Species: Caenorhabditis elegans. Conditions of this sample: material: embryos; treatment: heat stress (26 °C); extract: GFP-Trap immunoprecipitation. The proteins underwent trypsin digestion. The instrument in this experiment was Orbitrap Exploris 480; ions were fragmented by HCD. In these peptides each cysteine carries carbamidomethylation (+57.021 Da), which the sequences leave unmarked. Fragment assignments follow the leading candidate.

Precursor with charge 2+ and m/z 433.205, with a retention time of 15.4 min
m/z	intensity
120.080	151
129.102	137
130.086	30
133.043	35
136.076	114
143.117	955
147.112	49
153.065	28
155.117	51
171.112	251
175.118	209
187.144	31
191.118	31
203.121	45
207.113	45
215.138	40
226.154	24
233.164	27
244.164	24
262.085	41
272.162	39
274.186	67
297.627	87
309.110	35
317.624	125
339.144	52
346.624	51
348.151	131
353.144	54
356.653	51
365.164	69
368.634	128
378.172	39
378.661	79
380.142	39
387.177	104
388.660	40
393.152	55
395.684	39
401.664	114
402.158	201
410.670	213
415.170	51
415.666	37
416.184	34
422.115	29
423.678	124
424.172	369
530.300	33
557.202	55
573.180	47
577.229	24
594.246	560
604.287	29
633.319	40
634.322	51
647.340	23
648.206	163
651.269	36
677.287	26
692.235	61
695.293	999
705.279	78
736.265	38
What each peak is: immonium C(cam) (133.043); a2 (143.117); b2 (171.112); y1 (175.118); int(LT-CO) (187.144); int(LT) (215.138); a3 (244.164); int(TC) (262.085); b3 (272.162); y2 (274.186); y4²⁺ (297.627); y5-H2O²⁺ (339.144); y5²⁺ (348.151); y6-H2O²⁺ (395.684); int(TCC) (422.115); y4 (594.246); y5-H2O (677.287); y5 (695.293)
Peptide: GLTCCVR 70%
Observed mass: 864.395 Da